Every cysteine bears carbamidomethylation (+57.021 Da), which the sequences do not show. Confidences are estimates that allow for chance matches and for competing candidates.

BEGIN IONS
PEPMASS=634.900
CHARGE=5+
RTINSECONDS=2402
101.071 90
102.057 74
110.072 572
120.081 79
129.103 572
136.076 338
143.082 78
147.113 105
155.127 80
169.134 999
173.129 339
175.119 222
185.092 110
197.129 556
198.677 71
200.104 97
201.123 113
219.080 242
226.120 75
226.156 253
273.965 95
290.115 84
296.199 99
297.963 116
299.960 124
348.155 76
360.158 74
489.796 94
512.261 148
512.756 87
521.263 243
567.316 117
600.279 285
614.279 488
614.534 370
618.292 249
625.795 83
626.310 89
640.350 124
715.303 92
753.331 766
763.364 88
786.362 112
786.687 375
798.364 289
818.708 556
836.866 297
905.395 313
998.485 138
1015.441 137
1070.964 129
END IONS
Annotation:
175.119,y1
512.261,y4
640.350,y5
521.263,y8++
836.866,y14++
905.395,y15++
1015.441,y17++
753.331,y19+++
786.362,y20+++
818.708,y21+++
201.123,b2
348.155,b3
618.292,b7
512.756,y8-NH3++
1070.964,y18-H2O++
600.279,b7-H2O
173.129,a2
143.082,internal-AA
169.134,internal-VP-CO
197.129,internal-VP
200.104,internal-AAG
219.080,internal-M[Oxidation]A
290.115,internal-M[Oxidation]AA
296.199,internal-VPV
101.071,imm. Q
110.072,imm. H
136.076,imm. Y
ID: SIM[Oxidation]AAAGVPVVEGYHGEDQSDQCLKEHAR
Estimated confidence: high
PTMs: oxidation on M3
Intensity explained: 64%
From protein: Methylcrotonoyl-CoA carboxylase subunit alpha, mitochondrial (MCCC1, Q96RQ3)
Protein positions: 168-196
Precursor neutral mass: 3169.464 Da

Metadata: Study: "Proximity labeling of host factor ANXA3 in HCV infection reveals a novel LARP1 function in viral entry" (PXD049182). The sample: organism: Homo sapiens; hepatitis C virus; strain: Huh7.5; material: cell lysate streptavidin pull-down; extract: biotinylated proteins, streptavidin enrichment, in-gel trypsin digest. The proteins had been digested by trypsin. Mass spectrometer Q Exactive, fragmentation HCD.